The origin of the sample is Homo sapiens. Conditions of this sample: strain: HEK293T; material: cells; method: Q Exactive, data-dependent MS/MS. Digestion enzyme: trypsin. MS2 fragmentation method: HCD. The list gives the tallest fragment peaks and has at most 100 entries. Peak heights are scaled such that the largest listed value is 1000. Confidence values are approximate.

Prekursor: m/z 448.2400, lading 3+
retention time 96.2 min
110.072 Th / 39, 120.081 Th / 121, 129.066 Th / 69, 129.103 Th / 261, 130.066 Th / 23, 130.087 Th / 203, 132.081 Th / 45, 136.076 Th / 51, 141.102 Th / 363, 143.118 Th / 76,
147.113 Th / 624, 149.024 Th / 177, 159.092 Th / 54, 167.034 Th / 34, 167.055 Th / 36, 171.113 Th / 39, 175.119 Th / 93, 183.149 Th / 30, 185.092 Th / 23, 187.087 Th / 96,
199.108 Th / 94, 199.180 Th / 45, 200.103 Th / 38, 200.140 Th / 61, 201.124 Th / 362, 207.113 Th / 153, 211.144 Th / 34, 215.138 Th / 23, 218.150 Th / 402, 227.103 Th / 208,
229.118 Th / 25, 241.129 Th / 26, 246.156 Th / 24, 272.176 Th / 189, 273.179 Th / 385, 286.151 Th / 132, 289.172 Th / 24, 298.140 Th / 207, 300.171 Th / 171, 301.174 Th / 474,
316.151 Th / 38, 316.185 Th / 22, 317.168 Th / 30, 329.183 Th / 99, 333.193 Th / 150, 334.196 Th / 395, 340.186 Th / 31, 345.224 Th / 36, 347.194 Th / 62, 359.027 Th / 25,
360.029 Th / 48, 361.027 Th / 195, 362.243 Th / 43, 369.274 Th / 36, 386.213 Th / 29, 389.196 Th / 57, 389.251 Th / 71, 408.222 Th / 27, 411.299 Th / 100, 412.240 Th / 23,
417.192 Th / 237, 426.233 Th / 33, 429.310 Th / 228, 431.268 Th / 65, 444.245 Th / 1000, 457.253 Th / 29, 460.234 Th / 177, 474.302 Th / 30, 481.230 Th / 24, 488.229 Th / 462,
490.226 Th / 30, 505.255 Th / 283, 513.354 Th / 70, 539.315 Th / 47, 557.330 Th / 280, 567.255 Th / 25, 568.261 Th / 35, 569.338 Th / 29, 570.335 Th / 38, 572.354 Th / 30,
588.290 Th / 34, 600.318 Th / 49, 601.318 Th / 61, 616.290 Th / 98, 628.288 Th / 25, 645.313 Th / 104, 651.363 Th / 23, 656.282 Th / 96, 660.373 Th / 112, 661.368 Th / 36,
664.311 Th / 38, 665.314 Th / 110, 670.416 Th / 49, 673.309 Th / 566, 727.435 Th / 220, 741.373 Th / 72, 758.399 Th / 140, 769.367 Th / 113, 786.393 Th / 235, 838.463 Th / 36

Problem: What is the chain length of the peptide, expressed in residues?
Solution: Number of residues: 12.

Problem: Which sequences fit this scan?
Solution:
- REMAQGLLPEAK, 90%

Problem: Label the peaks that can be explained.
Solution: y4 444.245, y1 147.113, b6 673.309, b4 488.229, y2 218.150, y2-NH3 201.124, y5 557.330, y1-H2O 129.103, b3 417.192, b7 786.393, y7 727.435, int PE 227.103, int PEA 298.140, y1-NH3 130.087, a4 460.234, a7 758.399, b2 286.151, b7-NH3 769.367, a6 645.313, y3-H2O 329.183, b5 616.290, b6-NH3 656.282, int PE-CO 199.108, int GL-CO 143.118, y3 347.194, y2-H2O 200.140, a3 389.196, y6 670.416, y5-H2O 539.315, int GL 171.113, int AQ 200.103, y8-NH3 838.463, int LP 211.144, a5 588.290, y4-H2O 426.233, int LPE 340.186, int LP-CO 183.149

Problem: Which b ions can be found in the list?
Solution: b2, b3, b4, b5, b6 and b7.

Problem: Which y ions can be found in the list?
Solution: y1, y2, y3, y4, y5, y6 and y7.

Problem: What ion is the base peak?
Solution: The peak at m/z 444.245 is y4: the last 4 residues (PEAK), charge 1+.

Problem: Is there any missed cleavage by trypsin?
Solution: 1 altogether: after R1.